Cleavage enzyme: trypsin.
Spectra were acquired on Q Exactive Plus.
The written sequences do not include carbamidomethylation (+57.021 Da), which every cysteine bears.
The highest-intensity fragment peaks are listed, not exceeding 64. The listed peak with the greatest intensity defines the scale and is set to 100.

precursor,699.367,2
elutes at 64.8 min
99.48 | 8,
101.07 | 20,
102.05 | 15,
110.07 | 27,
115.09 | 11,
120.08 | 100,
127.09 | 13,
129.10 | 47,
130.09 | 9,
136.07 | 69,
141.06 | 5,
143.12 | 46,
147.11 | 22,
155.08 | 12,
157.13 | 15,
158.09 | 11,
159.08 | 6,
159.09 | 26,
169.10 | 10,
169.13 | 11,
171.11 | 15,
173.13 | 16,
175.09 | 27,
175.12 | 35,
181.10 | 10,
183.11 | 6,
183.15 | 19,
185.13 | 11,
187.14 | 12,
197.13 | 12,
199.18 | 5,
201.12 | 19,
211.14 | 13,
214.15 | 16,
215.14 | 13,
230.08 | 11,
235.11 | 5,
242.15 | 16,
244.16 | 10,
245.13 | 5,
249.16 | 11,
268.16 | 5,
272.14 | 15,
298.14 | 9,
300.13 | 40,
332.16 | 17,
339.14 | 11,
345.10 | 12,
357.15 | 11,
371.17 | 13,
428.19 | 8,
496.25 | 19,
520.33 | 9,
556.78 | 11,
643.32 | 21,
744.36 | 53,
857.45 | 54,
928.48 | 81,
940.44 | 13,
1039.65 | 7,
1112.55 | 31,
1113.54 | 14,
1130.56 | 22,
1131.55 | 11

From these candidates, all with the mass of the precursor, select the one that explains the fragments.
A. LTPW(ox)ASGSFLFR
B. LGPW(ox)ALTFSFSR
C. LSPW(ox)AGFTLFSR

B, peptide LGPW(ox)ALTFSFSR. Number of matched b and y ions: 2 for A, 9 for B and 2 for C.

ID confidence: high
Annotated peaks:
y1 175.12
y4 496.25
y5 643.32
y6 744.36
y7 857.45
y8 928.48
y9 1130.56
b2 171.11
b3 268.16
y1-17 158.09
y2-17 245.13
y9-18 1112.55
y9-17 1113.54
y9-18^2 556.78
a2 143.12
int GP-28 127.09
int GP 155.08
int AL-28 157.13
int AL 185.13
int LT-28 187.14
int LT-18 197.13
int LT 215.14
int FS 235.11
int PW(ox)-28 272.14
int PW(ox) 300.13
int GPW(ox) 357.15
int PW(ox)A 371.17
int GPW(ox)A 428.19
F immonium 120.08
W immonium 159.09